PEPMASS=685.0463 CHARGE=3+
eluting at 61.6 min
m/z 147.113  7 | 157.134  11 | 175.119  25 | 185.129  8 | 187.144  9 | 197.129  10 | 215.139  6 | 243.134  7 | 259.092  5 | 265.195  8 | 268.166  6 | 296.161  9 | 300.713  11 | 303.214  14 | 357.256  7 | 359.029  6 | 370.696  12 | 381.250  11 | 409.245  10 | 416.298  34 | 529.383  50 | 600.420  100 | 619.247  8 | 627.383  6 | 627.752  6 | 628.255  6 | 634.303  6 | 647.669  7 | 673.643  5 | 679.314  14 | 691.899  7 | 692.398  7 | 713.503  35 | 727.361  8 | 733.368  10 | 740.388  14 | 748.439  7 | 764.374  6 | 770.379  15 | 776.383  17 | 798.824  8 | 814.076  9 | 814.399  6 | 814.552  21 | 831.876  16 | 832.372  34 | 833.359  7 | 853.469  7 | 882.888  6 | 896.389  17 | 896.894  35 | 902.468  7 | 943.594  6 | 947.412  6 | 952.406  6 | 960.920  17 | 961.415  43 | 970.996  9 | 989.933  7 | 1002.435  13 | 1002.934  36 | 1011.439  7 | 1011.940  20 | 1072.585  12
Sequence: RIAHFDLKPENIMLLDK
Estimated confidence: 0.90
Mods: none
Molecular formula: C93H153N25O25S
Precursor mass error: -0.9 ppm
Source protein: Death-associated protein kinase 3 (Dapk3, O54784)
Organism: Mus musculus
Measured neutral mass: 2052.117 Da
Explained peaks: 147.11 is y1, 370.70 is b6++, 740.39 is b6, 853.47 is b7

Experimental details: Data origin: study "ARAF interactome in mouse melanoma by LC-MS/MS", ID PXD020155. The sample material stems from Mus musculus. Recorded for this sample: strain: NRAS-mutated mouse melanoma cells; material: cultured melanoma cells; medium: HAM F-12 with 10% fetal bovine serum; extract: anti-ARAF immunoprecipitation, on-bead tryptic digest. Digestion was done with trypsin. Fragmentation was carried out by HCD, with Q Exactive HF-X as the instrument.